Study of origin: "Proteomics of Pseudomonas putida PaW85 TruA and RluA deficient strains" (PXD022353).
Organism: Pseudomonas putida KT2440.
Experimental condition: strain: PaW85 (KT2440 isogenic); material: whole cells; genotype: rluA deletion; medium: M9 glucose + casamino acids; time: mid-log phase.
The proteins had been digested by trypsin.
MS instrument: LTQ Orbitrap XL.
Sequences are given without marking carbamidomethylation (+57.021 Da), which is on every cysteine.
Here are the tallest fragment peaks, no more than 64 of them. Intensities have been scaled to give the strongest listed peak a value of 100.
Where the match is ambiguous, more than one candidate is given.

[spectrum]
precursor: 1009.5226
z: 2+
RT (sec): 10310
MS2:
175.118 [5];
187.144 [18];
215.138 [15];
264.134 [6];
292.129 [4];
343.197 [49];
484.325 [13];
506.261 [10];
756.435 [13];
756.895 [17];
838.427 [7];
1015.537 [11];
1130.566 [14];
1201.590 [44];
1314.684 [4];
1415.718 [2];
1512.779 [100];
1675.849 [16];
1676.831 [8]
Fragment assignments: 175.118 is y1 | 484.325 is y4 | 756.435 is y7 | 1015.537 is y9 | 1130.566 is y10 | 1201.590 is y11 | 1314.684 is y12 | 1415.718 is y13 | 1512.779 is y14 | 756.895 is y14^2 | 1675.849 is y15 | 838.427 is y15^2 | 215.138 is b2 | 343.197 is b3 | 506.261 is b4 | 187.144 is a2 | 264.134 is internal QY-CO | 292.129 is internal QY
Putative peptide: TLQYPTIADCVGNTPLVR
Confidence in the match: 0.99
PTMs: only the fixed ones | Calculated monoisotopic mass: 2017.0303 Da | Precursor mass error: +0.2 ppm | Matched intensity: 98% | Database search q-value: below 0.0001 | From protein: Cysteine synthase (cysM, Q88MC0) | Organism: Pseudomonas putida | Order taken from the database: T1-L2, C10-V11, G12-T14, P15-V17